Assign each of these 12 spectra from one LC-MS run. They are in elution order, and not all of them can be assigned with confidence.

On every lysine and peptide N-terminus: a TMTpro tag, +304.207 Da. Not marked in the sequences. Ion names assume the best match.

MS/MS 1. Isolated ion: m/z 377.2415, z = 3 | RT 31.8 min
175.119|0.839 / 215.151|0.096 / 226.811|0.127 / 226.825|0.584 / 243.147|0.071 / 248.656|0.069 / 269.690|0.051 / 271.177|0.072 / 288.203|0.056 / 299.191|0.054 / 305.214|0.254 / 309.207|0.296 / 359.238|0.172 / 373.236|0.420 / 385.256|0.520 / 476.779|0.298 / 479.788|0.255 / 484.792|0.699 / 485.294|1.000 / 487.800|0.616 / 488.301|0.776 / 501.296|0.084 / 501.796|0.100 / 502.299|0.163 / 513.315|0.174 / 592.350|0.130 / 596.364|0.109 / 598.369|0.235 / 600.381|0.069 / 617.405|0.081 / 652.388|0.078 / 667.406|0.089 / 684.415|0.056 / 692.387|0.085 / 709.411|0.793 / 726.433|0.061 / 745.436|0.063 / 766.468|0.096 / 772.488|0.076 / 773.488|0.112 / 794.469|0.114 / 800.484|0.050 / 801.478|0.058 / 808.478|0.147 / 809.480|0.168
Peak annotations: 175.119 is y1 | 709.411 is y6-17 | 385.256 is y3 | 373.236 is b4^2+ | 309.207 is b3^2+ | 305.214 is whole tag | 513.315 is y4 | 617.405 is b3 | 652.388 is y5-17 | 271.177 is y2-17 | 600.381 is b3-17 | 726.433 is y6 | 288.203 is y2
Putative peptide: VGRQPLR - 98%
Elemental formula: C43[13C]7H89N15[15N]2O12 | Bonds covered: 5 of 6 | Precursor neutral mass: 1128.703 Da

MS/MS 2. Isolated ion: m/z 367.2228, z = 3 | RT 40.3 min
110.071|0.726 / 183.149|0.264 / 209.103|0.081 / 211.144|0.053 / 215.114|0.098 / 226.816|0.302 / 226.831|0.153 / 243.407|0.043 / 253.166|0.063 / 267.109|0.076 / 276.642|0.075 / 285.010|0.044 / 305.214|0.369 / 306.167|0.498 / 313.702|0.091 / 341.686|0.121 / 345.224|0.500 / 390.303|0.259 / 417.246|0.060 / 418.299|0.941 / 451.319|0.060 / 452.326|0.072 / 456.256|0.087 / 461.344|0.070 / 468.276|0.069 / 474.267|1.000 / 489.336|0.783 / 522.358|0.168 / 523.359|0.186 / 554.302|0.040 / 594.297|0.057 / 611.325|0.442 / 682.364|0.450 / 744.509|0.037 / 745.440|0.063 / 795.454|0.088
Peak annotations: 474.267 is y4 | 418.299 is b1 | 489.336 is b2 | 110.071 is imm. H | 345.224 is y3 | 306.167 is y5^2+ | 682.364 is y6 | 611.325 is y5 | 305.214 is whole tag | 390.303 is a1 | 341.686 is y6^2+ | 215.114 is y2-17 | 313.702 is b3^2+ | 456.256 is y4-18 | 209.103 is int AH | 267.109 is int HE | 461.344 is a2 | 594.297 is y5-17
Putative peptide: LAHELRG - 75%; alternatively another sequence or form - 25%
Precursor neutral mass: 1098.647 Da

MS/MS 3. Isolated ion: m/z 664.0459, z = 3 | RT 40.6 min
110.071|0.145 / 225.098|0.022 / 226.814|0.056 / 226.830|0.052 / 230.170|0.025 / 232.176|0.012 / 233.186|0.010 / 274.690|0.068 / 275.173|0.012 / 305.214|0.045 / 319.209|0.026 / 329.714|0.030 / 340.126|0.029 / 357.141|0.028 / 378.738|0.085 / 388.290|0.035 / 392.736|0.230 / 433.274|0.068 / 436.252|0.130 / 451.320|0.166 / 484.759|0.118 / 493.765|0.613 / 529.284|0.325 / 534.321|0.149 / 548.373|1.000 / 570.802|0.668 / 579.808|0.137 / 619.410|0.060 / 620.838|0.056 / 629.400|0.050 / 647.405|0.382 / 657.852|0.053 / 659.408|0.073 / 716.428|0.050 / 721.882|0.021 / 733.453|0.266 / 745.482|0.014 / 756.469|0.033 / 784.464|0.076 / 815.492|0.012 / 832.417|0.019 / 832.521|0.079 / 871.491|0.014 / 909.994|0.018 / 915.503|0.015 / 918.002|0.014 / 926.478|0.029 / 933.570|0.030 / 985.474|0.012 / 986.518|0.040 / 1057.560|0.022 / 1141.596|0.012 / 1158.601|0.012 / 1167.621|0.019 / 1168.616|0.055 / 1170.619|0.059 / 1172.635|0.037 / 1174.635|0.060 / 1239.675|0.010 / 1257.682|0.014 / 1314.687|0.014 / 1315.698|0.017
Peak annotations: 548.373 is y2 | 570.802 is b8-18^2+ | 493.765 is b6^2+ | 647.405 is b3 | 529.284 is b7^2+ | 733.453 is y4 | 392.736 is b4^2+ | 451.320 is y1 | 534.321 is b2 | 110.071 is imm. H | 579.808 is b8^2+ | 436.252 is b5^2+ | 484.759 is b6-18^2+ | 832.521 is y5 | 784.464 is b4 | 659.408 is y3-17 | 433.274 is b1 | 274.690 is y2^2+ | 619.410 is a3 | 657.852 is b10^2+ | 716.428 is y4-17 | 629.400 is b3-18 | 305.214 is whole tag | 986.518 is b6 | 756.469 is a4 | 933.570 is y6 | 340.126 is int HSD | 1057.560 is b7 | 225.098 is int HS | 721.882 is b11^2+ | 1315.698 is b10 iso1 | 1314.687 is b10 | 1257.682 is b9 | 871.491 is b5 | 1158.601 is b8 | 815.492 is y5-17 | 1239.675 is b9-18
Putative peptide: QTLHSDATVGQPK - 99%
Elemental formula: C74[13C]14H146N20[15N]4O27 | Bonds covered: 12 of 12 | Precursor neutral mass: 1989.116 Da

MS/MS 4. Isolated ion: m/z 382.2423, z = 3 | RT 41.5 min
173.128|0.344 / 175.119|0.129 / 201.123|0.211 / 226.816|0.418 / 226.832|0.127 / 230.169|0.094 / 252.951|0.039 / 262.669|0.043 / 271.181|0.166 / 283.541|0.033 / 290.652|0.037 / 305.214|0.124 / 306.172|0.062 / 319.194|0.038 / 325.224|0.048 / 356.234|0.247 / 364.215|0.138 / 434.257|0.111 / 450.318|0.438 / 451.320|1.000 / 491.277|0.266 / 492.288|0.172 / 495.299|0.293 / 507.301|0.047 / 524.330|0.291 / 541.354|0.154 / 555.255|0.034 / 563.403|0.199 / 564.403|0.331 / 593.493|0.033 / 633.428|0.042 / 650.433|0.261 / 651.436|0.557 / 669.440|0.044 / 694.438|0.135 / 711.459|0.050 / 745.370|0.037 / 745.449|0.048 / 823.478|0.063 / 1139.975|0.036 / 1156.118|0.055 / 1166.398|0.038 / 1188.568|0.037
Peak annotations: 524.330 is y4-17 | 491.277 is b2 | 356.234 is y6^2+ | 271.181 is y4^2+ | 541.354 is y4 | 694.438 is y6-17 | 175.119 is y1 | 305.214 is whole tag | 434.257 is b1 | 711.459 is y6 | 262.669 is y4-17^2+
Putative peptide: EGLPLRR - 55%; alternatively another sequence or form - 45%
Precursor neutral mass: 1143.705 Da

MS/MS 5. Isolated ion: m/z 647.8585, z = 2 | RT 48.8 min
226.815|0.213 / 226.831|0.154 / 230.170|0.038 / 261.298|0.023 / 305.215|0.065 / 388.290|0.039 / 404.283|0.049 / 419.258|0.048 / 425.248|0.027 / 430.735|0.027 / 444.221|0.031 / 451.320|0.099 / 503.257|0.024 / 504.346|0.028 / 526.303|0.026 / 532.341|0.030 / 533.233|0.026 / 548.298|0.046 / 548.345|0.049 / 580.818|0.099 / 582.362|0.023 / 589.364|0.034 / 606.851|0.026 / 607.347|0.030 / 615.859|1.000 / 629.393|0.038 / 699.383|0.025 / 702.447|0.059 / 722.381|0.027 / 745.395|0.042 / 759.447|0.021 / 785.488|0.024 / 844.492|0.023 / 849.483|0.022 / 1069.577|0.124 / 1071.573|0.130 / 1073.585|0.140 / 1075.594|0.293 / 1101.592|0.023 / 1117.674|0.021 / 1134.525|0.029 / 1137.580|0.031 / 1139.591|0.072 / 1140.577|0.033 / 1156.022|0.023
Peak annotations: 615.859 is parent-64^2+ | 305.215 is whole tag | 702.447 is b4 | 419.258 is b1 | 589.364 is b3 | 532.341 is b2 | 504.346 is a2 | 699.383 is y7-64 | 785.488 is b5-64 | 849.483 is b5
Putative peptide: NLGLM(ox)AAER - 65%; alternatively NIGLM(ox)AAER - 25%
Precursor neutral mass: 1293.702 Da

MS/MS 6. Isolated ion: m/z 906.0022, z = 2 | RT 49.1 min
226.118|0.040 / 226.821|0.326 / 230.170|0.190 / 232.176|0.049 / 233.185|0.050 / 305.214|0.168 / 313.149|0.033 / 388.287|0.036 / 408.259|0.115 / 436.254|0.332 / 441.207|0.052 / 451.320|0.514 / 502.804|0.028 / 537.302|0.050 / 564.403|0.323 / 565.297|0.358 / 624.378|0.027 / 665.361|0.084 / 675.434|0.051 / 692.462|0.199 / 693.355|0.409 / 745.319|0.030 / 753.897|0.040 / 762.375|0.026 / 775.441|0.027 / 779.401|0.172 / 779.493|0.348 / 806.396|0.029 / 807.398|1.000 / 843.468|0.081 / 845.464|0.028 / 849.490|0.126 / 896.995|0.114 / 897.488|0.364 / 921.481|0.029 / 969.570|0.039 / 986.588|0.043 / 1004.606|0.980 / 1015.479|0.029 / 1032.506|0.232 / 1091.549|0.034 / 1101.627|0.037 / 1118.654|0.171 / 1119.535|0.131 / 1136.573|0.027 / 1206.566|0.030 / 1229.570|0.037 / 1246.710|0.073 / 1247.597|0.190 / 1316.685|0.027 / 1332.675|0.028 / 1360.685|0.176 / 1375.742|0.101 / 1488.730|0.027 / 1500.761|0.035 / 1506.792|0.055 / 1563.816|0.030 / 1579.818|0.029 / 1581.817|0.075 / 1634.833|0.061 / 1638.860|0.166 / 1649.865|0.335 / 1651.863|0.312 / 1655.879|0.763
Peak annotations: 807.398 is b4 | 1004.606 is y6 | 451.320 is y1 | 693.355 is b3 | 897.488 is parent-17^2+ | 565.297 is b2 | 779.493 is y4 | 436.254 is b1 | 564.403 is y2 | 1032.506 is b6 | 692.462 is y3 | 1247.597 is b8 | 1360.685 is b9 | 779.401 is a4 | 1118.654 is y7 | 305.214 is whole tag | 1119.535 is b7 | 408.259 is a1 | 896.995 is parent-18^2+ | 1375.742 is y9 | 665.361 is a3 | 1246.710 is y8 | 441.207 is int PQSQ | 675.434 is y3-17 | 537.302 is a2 | 986.588 is y6-18 | 226.118 is int PQ | 1101.627 is y7-17 | 1091.549 is a7 | 313.149 is int PQS | 1015.479 is b6-17 | 502.804 is y6^2+
Putative peptide: MEQNPQSQLK - 99%
Elemental formula: C65[13C]14H133N17[15N]4O24S | Bonds covered: 8 of 9 | Precursor neutral mass: 1809.990 Da

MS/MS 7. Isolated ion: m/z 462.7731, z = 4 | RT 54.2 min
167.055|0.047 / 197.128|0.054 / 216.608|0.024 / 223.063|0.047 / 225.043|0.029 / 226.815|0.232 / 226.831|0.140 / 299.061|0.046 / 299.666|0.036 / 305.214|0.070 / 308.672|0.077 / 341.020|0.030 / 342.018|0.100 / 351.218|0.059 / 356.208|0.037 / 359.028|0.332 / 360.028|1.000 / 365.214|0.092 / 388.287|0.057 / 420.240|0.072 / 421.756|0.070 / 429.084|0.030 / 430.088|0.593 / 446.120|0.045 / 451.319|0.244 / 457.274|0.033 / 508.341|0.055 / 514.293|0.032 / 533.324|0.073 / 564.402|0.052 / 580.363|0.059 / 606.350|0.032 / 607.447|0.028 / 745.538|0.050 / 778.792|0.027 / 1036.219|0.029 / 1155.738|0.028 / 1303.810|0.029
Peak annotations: 451.319 is y1 | 533.324 is b2 | 420.240 is b1 | 305.214 is whole tag | 508.341 is y2 | 606.350 is b5^2+
Putative peptide: DLMDKEGK - 90%
Elemental formula: C62[13C]21H141N13[15N]6O24S | Bonds covered: 5 of 7 | Precursor neutral mass: 1847.063 Da

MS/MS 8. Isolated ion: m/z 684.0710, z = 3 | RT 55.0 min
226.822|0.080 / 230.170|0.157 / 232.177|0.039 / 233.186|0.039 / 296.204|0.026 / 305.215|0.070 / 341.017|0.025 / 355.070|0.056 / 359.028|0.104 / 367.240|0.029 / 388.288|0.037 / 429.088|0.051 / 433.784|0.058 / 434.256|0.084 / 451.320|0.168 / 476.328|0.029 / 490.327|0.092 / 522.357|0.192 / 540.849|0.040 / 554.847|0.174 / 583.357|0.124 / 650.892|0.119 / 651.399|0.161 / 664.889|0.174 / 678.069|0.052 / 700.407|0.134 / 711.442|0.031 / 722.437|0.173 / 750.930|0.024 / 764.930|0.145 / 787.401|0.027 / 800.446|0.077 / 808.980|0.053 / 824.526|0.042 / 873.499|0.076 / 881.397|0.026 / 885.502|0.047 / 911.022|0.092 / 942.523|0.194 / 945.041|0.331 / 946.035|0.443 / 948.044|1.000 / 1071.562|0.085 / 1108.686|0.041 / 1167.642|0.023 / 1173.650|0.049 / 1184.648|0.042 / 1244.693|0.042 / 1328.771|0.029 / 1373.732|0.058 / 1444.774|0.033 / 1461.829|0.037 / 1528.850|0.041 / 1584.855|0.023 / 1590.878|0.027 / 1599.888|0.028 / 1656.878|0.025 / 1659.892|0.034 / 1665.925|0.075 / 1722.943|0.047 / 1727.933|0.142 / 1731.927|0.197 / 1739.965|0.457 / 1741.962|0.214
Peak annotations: 942.523 is y6 | 522.357 is y2 | 554.847 is b4^2+ | 664.889 is b6^2+ | 722.437 is y4 | 451.320 is y1 | 651.399 is y3 | 764.930 is b8^2+ | 700.407 is b7^2+ | 583.357 is b5^2+ | 490.327 is b3^2+ | 1071.562 is y7 | 434.256 is b1 | 800.446 is b9^2+ | 305.215 is whole tag | 433.784 is b2^2+ | 808.980 is y9^2+ | 678.069 is parent-18^3+ | 885.502 is y5 | 1184.648 is y8 | 1108.686 is b4 | 1528.850 is b8 | 1328.771 is b6 | 1599.888 is b9
Putative peptide: EKLEGYAEAK - 99%
Elemental formula: C74[13C]21H155N15[15N]6O27 | Bonds covered: 9 of 9 | Precursor neutral mass: 2049.191 Da

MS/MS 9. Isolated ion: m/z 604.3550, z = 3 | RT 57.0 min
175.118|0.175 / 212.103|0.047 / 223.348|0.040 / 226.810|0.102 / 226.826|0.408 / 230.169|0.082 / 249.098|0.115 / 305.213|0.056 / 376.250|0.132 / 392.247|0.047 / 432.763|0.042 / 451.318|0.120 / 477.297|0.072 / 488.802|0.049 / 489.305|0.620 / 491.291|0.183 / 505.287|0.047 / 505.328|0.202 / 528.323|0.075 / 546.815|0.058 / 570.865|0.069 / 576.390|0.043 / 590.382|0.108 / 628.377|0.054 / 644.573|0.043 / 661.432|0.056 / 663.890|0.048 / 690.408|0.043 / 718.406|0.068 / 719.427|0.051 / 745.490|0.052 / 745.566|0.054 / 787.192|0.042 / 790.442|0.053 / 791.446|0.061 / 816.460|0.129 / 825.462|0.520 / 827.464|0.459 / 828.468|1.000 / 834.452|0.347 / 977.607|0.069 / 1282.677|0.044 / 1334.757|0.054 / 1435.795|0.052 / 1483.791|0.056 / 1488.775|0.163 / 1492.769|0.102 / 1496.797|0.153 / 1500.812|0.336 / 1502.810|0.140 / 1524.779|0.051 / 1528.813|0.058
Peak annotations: 489.305 is y5^2+ | 834.452 is b5 | 175.118 is y1 | 376.250 is b1 | 477.297 is b2 | 977.607 is y5 | 718.406 is y9^2+ | 305.213 is whole tag | 1334.757 is y8 | 1435.795 is y9
Putative peptide: ATEVEKELQR - 40%; alternatively another sequence or form - 60%
Precursor neutral mass: 1810.043 Da

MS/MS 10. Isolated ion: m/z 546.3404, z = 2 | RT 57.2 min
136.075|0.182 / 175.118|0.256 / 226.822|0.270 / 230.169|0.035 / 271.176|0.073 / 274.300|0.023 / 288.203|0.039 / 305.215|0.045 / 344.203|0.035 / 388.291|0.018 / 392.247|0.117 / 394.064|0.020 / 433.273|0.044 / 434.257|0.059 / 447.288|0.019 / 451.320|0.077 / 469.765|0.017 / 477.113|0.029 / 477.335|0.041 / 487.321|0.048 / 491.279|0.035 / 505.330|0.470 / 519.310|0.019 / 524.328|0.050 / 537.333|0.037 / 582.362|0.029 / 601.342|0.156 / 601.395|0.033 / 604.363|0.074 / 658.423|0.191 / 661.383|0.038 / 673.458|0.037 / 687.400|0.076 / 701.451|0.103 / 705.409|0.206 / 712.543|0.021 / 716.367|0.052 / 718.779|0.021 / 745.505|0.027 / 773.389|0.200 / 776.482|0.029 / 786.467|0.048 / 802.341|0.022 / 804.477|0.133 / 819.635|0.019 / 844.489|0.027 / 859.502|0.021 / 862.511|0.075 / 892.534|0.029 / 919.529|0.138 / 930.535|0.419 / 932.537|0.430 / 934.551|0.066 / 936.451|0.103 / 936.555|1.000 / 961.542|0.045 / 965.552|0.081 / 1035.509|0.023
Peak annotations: 175.118 is y1 | 705.409 is b4 | 658.423 is y6 | 804.477 is b5 | 687.400 is b4-18 | 604.363 is b3 | 271.176 is y2-17 | 434.257 is b1 | 786.467 is b5-18 | 305.215 is whole tag | 288.203 is y2 | 537.333 is parent-18^2+ | 491.279 is b2 | 776.482 is a5
Putative peptide: EGLTVLR - 85%; alternatively another sequence or form - 15%
Elemental formula: C42[13C]7H87N11[15N]2O14 | Bonds covered: 6 of 6 | Precursor neutral mass: 1090.666 Da

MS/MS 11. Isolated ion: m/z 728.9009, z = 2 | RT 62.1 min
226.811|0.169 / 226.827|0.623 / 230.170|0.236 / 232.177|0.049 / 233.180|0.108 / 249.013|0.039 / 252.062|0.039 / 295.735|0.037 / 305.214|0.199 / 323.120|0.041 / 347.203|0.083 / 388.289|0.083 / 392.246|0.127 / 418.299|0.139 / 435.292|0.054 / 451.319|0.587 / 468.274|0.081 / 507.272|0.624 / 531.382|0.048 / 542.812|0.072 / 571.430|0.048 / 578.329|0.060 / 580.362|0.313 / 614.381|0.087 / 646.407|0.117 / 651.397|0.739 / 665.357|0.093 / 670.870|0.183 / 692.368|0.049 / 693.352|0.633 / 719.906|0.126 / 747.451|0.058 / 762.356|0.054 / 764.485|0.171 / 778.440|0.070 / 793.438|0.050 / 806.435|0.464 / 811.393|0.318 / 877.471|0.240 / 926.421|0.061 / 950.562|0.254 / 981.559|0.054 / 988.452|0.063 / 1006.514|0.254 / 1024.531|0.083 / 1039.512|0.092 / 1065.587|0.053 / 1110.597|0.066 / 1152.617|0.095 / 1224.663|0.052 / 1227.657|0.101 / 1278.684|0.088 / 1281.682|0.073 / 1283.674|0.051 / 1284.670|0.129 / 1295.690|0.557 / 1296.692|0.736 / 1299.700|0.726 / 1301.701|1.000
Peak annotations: 811.393 is y7 | 305.214 is whole tag | 418.299 is b1 | 719.906 is parent-18^2+ | 646.407 is b3 | 1039.512 is y9 | 347.203 is y3 | 1110.597 is b7 | 926.421 is y8 | 747.451 is b4 | 981.559 is b6 | 531.382 is b2
Putative peptide: IIDTYAEATR - 90%
Elemental formula: C58[13C]7H106N14[15N]2O21 | Bonds covered: 6 of 9 | Precursor neutral mass: 1455.787 Da
Probably mixed in: SDWIAEK, charge 2, m/z 728.92; its peaks: 451.319 is y1 | 507.272 is b2 | 580.362 is y2 | 651.397 is y3 | 693.352 is b3 | 764.485 is y4 | 806.435 is b4 | 877.471 is b5 | 950.562 is y5 | 1006.514 is b6 | 1065.587 is y6

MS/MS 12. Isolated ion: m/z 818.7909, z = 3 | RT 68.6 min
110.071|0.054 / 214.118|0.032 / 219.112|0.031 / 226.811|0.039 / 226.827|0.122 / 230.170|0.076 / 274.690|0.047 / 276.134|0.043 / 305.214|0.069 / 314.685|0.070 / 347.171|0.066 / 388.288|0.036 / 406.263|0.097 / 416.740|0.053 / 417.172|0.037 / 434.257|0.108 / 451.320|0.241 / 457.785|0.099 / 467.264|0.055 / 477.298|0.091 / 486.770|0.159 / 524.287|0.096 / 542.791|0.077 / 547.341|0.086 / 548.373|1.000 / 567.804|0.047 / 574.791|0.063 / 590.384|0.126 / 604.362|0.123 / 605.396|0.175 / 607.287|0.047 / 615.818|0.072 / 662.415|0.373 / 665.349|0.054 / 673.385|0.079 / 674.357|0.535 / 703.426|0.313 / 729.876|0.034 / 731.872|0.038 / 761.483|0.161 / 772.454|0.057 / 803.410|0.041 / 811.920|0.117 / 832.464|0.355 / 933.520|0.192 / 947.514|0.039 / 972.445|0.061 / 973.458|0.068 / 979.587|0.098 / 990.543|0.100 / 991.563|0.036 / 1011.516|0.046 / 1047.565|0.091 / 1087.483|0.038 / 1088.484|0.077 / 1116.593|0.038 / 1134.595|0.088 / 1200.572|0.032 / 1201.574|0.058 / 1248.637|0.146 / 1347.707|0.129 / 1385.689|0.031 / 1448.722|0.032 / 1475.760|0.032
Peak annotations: 548.373 is y2 | 662.415 is y3 | 703.426 is b4 | 451.320 is y1 | 933.520 is b6 | 761.483 is y4 | 1248.637 is b10 | 1347.707 is b11 | 604.362 is b3 | 434.257 is b1 | 990.543 is b7 | 979.587 is y6 | 406.263 is a1 | 1047.565 is b8 | 1134.595 is b9 | 547.341 is b2 | 305.214 is whole tag | 347.171 is int QFA | 274.690 is y2^2+ | 276.134 is int QF | 1116.593 is b9-18 | 214.118 is int NV | 1475.760 is b12 | 219.112 is int FA
Putative peptide: EIGVETGGSNVQFAVNPK - 99%
Elemental formula: C96[13C]14H178N24[15N]4O34 | Bonds covered: 15 of 17 | Precursor neutral mass: 2453.351 Da

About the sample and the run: enzyme=trypsin. MS used: Orbitrap Fusion Lumos.